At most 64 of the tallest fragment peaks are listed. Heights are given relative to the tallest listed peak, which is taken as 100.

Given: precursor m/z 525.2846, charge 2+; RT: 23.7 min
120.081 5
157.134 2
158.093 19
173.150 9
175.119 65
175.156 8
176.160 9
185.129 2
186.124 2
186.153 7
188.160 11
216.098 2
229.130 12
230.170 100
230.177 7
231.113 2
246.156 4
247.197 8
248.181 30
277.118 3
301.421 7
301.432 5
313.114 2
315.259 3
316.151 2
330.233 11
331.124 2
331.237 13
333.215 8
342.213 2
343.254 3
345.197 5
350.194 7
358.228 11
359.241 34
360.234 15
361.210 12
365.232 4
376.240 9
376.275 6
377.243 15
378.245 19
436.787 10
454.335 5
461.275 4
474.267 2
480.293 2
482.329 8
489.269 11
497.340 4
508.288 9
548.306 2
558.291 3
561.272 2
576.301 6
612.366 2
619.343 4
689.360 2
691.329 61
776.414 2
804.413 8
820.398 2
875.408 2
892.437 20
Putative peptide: [+229.1629]-MQSDLAR (confidence 0.99)
Precursor mass error: +0.8 ppm
Intensity explained: 54%
Cleavages seen: 6 of 6
Protein match: Periplakin (Ppl, Q9R269)
Location: 52-58
Organism: Mus musculus
Precursor neutral mass: 1048.555 Da
Order not shown by the fragments: none
Peaks accounted for: 230.170 = tag ion; 175.119 = y1+; 691.329 = b4+; 359.241 = y3+; 158.093 = y1-NH3+; 361.210 = b1+; 229.130 = y2-NH3+; 489.269 = b2+; 804.413 = b5+; 333.215 = a1+; 576.301 = b3+; 246.156 = y2+; 461.275 = a2+; 558.291 = b3-H2O+; 342.213 = y3-NH3+; 316.151 = SDL internal; 689.360 = y6+; 548.306 = a3+; 474.267 = y4+; 313.114 = QSD-H2O internal; 776.414 = a5+; 331.124 = QSD internal

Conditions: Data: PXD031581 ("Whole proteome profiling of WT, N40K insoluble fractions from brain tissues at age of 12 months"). The sample under study is from Mus musculus. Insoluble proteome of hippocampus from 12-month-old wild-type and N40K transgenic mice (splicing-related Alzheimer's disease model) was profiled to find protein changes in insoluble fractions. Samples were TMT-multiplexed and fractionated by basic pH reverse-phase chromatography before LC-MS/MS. Enzymatic digestion was performed using trypsin. MS2 spectra: HCD, acquired on Q Exactive HF.